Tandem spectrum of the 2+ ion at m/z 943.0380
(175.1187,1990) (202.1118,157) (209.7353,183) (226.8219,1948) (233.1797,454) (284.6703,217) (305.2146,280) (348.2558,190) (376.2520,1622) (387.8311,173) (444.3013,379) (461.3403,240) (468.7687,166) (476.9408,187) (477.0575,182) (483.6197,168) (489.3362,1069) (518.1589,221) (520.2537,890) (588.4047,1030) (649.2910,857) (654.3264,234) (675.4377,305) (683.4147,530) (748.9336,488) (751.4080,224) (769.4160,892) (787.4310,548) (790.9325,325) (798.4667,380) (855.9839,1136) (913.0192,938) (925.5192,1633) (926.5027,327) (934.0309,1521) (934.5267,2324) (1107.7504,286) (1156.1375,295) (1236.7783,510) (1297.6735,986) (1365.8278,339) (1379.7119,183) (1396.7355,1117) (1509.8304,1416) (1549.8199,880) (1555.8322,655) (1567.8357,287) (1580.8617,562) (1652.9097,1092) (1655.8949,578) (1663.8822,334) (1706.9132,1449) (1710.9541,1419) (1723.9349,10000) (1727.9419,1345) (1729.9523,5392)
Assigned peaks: 175.12 (y1) | 520.25 (y4) | 649.29 (y5) | 1297.67 (y8) | 1396.74 (y9) | 1509.83 (y10) | 376.25 (b1) | 489.34 (b2) | 588.40 (b3) | 675.44 (b4) | 1107.75 (b5) | 1236.78 (b6) | 1365.83 (b7) | 683.41 (b7²⁺) | 748.93 (b8²⁺) | 798.47 (b9²⁺) | 1710.95 (b10) | 855.98 (b10²⁺) | 1379.71 (y9-NH3) | 348.26 (a1) | 461.34 (a2) | 934.03 (p-H2O²⁺) | 934.53 (p-NH3²⁺) | 305.21 (tag ion)
Sequences that fit:
1. [TMTpro]-AIVSK[TMTpro]EEMVDR (99%)
Chemical formula: C69[13C]14H143N17[15N]4O25S; Matched intensity: 39%; Backbone bonds with an ion: 10 of 10

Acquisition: Protease: trypsin. The measurements were made on Orbitrap Fusion Lumos.